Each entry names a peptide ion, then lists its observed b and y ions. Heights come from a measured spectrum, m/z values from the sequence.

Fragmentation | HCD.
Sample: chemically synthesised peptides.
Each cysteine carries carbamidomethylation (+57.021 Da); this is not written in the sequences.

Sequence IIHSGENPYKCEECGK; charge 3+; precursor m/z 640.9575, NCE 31
147.1128/11 [y1]
204.1343/13 [y2]
227.1754/8 [b2]
364.1649/22 [y3]
364.2343/23 [b3]
376.1903/2 [b7(2+)]
424.7167/4 [b8(2+)]
451.2664/4 [b4]
455.6915/9 [y7(2+)]
493.2075/11 [y4]
537.2231/2 [y8(2+)]
570.2958/25 [b10(2+)]
585.7495/25 [y9(2+)]
622.2501/11 [y5]
637.3304/6 [b6]
642.7710/14 [y10(2+)]
735.8030/30 [y12(2+)]
751.3734/28 [b7]
779.3190/100 [y13(2+)]
782.2808/53 [y6]
847.8485/87 [y14(2+)]
904.3906/4 [y15(2+)]
910.3757/43 [y7]
1011.4894/3 [b9]
1073.4391/8 [y8]
1170.4918/18 [y9]
1470.5988/3 [y12]

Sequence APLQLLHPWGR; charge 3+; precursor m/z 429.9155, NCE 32
169.0972/11 [b2]
175.1190/6 [y1]
232.1404/8 [y2]
258.1399/37 [y4(2+)]
326.6693/16 [y5(2+)]
383.2114/2 [y6(2+)]
418.2197/20 [y3]
439.7534/8 [y7(2+)]
503.7827/13 [y8(2+)]
515.2725/100 [y4]
523.3239/2 [b5]
560.3247/21 [y9(2+)]
608.8511/2 [y10(2+)]
652.3314/33 [y5]
765.4155/19 [y6]
878.4995/16 [y7]
1006.5581/5 [y8]

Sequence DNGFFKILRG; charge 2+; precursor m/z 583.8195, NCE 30
230.0771/38 [b2]
232.1404/16 [y2]
287.0986/66 [b3]
345.2245/29 [y3]
367.2396/12 [y6(2+)]
434.1670/16 [b4]
440.7738/21 [y7(2+)]
458.3085/64 [y4]
469.2845/59 [y8(2+)]
526.3060/71 [y9(2+)]
546.3035/10 [b9(2+)]
586.4035/64 [y5]
733.4719/100 [y6]
880.5403/21 [y7]
937.5618/30 [y8]

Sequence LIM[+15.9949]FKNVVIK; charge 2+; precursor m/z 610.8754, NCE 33
147.1128/100 [y1]
227.1754/53 [b2]
260.1969/68 [y2]
350.7394/4 [y6(2+)]
359.2653/12 [y3]
374.2108/37 [b3]
424.2737/4 [y7(2+)]
431.7464/9 [b7(2+)]
458.3337/7 [y4]
481.2806/3 [b8(2+)]
497.7914/95 [y8(2+)]
521.2792/4 [b4]
554.3334/54 [y9(2+)]
649.3742/7 [b5]
700.4716/36 [y6]
763.4171/17 [b6]
847.5400/58 [y7]
862.4855/44 [b7]
961.5540/31 [b8]
994.5754/59 [y8]

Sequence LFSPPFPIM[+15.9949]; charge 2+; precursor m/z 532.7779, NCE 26
166.0532/85 [y1]
261.1598/29 [b2]
279.1373/12 [y2]
348.1918/20 [b3]
376.1901/100 [y3]
523.2585/9 [y4]
542.2973/7 [b5]
620.3112/14 [y5]
689.3657/40 [b6]
717.3640/39 [y6]
786.4185/5 [b7]
804.3961/34 [y7]
899.5026/20 [b8]

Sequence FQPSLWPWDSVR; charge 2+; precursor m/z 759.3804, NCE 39
175.1190/34 [y1]
274.1874/4 [y2]
276.1343/19 [b2]
361.2194/53 [y3]
380.1928/3 [y6(2+)]
476.2463/6 [y4]
662.3256/6 [y5]
759.3784/100 [y6]
759.3824/100 [b6]
945.4577/31 [y7]
1058.5417/11 [y8]
1145.5739/15 [y9]
1242.6266/69 [y10]

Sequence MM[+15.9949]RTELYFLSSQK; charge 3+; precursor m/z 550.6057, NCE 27
147.1128/8 [y1]
225.1214/1 [y4(2+)]
275.1714/5 [y2]
281.6634/6 [y5(2+)]
333.1409/16 [b5(2+)]
355.1976/15 [y6(2+)]
362.2034/14 [y3]
389.6830/27 [b6(2+)]
436.7292/12 [y7(2+)]
449.2354/77 [y4]
471.2146/17 [b7(2+)]
544.7488/15 [b8(2+)]
562.3195/98 [y5]
601.2908/7 [b9(2+)]
665.2745/35 [b5]
686.3670/7 [y11(2+)]
709.3879/100 [y6]
759.8847/15 [y12(2+)]
778.3586/75 [b6]
872.4512/39 [y7]
941.4219/49 [b7]
985.5353/3 [y8]
1088.4904/20 [b8]

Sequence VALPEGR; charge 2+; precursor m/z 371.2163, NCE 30
171.1128/46 [b2]
175.1190/23 [y1]
229.6215/36 [y4(2+)]
232.1404/22 [y2]
286.1635/5 [y5(2+)]
361.1830/6 [y3]
458.2358/100 [y4]
571.3198/29 [y5]
642.3569/33 [y6]

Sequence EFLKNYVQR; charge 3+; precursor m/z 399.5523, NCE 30
175.1190/18 [y1]
201.6266/1 [y3(2+)]
277.1183/1 [b2]
283.1583/1 [y4(2+)]
303.1775/100 [y2]
402.2459/39 [y3]
404.2272/14 [y6(2+)]
460.7693/4 [y7(2+)]
565.3093/15 [y4]
679.3522/33 [y5]
795.4036/1 [b6]
807.4471/5 [y6]

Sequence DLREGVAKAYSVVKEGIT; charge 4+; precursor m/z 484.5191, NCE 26
120.0655/100 [y1]
229.1183/6 [b2]
233.1496/2 [y2]
286.1454/2 [b5(2+)]
323.6921/8 [y6(2+)]
371.1981/3 [b7(2+)]
373.2263/2 [y7(2+)]
385.2194/5 [b3]
397.5436/3 [b11(3+)]
419.2137/3 [y4]
435.2456/3 [b8(2+)]
470.7642/7 [b9(2+)]
506.2876/2 [b14(3+)]
547.3086/32 [y5]
549.3018/13 [b15(3+)]
552.2958/16 [b10(2+)]
568.3090/30 [b16(3+)]
569.6527/3 [y16(3+)]
571.2834/3 [b5]
595.8118/34 [b11(2+)]
606.0036/28 [b17(3+)]
633.3586/3 [y12(2+)]
645.3461/30 [b12(2+)]
646.3770/43 [y6]
670.3519/11 [b6]
694.8802/38 [b13(2+)]
741.3890/14 [b7]
745.4454/2 [y7]
758.9277/15 [b14(2+)]
823.4490/5 [b15(2+)]
851.9598/6 [b16(2+)]
869.4839/6 [b8]
940.5211/2 [b9]

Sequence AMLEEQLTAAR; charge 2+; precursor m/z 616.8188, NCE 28
175.1190/9 [y1]
203.0849/67 [b2]
246.1561/10 [y2]
316.1689/26 [b3]
317.1932/19 [y3]
394.7167/2 [y7(2+)]
418.2408/47 [y4]
445.2115/11 [b4]
459.2380/1 [y8(2+)]
515.7800/32 [y9(2+)]
531.3250/37 [y5]
574.2542/5 [b5]
581.3002/7 [y10(2+)]
659.3835/50 [y6]
702.3127/6 [b6]
788.4261/93 [y7]
815.3968/2 [b7]
917.4687/100 [y8]
1030.5527/71 [y9]

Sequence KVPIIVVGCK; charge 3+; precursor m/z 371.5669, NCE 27
147.1128/23 [y1]
232.1203/4 [y4(2+)]
281.6545/4 [y5(2+)]
307.1435/19 [y2]
325.2234/8 [b3]
364.1649/88 [y3]
438.3075/57 [b4]
463.2333/100 [y4]
483.7939/9 [b9(2+)]
551.3915/40 [b5]
562.3018/60 [y5]
650.4600/8 [b6]
675.3858/6 [y6]

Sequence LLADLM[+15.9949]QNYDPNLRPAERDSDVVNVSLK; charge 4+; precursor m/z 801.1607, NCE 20
147.1128/1 [y1]
227.1754/3 [b2]
260.1969/1 [y2]
298.2125/1 [b3]
413.2395/1 [b4]
526.3235/1 [b5]
670.3640/9 [y18(3+)]
673.3589/1 [b6]
708.7063/1 [y19(3+)]
763.0607/1 [y20(3+)]
764.9019/1 [y14(2+)]
801.4175/100 [b7]
815.3885/1 [b21(3+)]
843.7612/3 [y22(3+)]
892.7731/4 [y23(3+)]
915.4604/1 [b8]
919.4485/1 [b24(3+)]
930.4677/2 [y24(3+)]
968.8101/3 [y25(3+)]
992.4891/7 [y26(3+)]
1005.0424/1 [y18(2+)]
1078.5238/1 [b9]
1193.5507/1 [b10]